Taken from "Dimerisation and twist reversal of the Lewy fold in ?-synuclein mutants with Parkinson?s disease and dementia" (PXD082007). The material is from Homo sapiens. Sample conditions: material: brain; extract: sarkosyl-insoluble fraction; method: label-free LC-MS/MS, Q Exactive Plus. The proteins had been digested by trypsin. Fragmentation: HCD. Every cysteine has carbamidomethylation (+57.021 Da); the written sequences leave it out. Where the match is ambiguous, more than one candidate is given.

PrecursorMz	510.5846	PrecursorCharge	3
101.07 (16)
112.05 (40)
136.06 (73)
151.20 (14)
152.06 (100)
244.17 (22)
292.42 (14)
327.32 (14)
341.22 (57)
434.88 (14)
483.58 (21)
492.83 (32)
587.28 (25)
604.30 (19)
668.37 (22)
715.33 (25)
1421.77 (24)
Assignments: 244.17: y(2) +PK, 341.22: y(3) +P, 668.37: y(6) +AQQ, 434.88: y(11)(3+), 587.28: b(5), 715.33: b(6) +Q, 101.07: Q immonium
Peptide candidates:
1) ARTEEQM(ox)AQQPPK	probable
Mass error: +1.0 ppm
Cleavages seen: 6 of 12
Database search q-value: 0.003
Neutral mass: 1528.732 Da
Residues the ladder does not order: A1-R2, T3-E5, A8-Q10, P12-K13